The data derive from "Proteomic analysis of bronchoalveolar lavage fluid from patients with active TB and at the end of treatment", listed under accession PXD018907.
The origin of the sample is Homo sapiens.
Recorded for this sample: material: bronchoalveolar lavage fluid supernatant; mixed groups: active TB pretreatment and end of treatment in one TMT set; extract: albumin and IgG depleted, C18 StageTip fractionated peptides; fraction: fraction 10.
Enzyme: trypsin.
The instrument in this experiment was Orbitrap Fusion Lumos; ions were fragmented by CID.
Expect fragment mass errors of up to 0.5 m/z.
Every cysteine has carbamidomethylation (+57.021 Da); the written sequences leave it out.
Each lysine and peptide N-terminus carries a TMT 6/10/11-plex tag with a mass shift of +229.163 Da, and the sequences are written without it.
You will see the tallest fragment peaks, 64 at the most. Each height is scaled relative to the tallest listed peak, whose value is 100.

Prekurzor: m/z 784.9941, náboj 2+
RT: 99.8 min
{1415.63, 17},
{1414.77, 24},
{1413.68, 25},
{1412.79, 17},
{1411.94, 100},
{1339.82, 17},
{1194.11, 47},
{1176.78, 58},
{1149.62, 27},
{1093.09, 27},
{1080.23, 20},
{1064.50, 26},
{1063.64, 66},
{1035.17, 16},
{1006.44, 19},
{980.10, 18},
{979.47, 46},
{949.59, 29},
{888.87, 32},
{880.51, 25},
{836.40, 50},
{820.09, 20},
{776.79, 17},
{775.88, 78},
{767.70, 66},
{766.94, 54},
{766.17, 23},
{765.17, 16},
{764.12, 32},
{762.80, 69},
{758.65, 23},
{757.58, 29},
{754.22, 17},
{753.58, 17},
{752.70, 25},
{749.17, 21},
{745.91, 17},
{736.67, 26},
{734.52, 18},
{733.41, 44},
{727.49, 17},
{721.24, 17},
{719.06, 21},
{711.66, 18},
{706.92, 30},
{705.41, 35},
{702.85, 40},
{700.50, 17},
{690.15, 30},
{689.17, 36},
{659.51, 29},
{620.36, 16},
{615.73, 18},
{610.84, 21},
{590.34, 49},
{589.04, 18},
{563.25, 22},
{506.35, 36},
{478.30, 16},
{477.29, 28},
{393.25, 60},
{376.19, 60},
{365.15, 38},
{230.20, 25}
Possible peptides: {"YLGGLFVLTK": "very strong"}
PTMs: only the fixed ones; Chemical formula: C71[13C]8H127N13[15N]2O17; Bond coverage: 9 of 9; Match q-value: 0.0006; From protein: ATP-binding cassette sub-family A member 13 (ABCA13, Q86UQ4); Precursor neutral mass: 1567.974 Da; Order not fixed by the main ion series: none
Identified fragments: 365.15 a1+, 376.19 y1+, 393.25 b1+, 477.29 y2+, 506.35 b2+, 563.25 b3+, 589.04 y9++, 590.34 y3+, 620.36 b4+, 689.17 y4+, 733.41 b5+, 734.52 b5+ 13C, 775.88 precursor-H2O++, 836.40 y5+, 880.51 b6+, 949.59 y6+, 979.47 b7+, 1006.44 y7+, 1063.64 y8+, 1064.50 y8+ 13C, 1176.78 y9+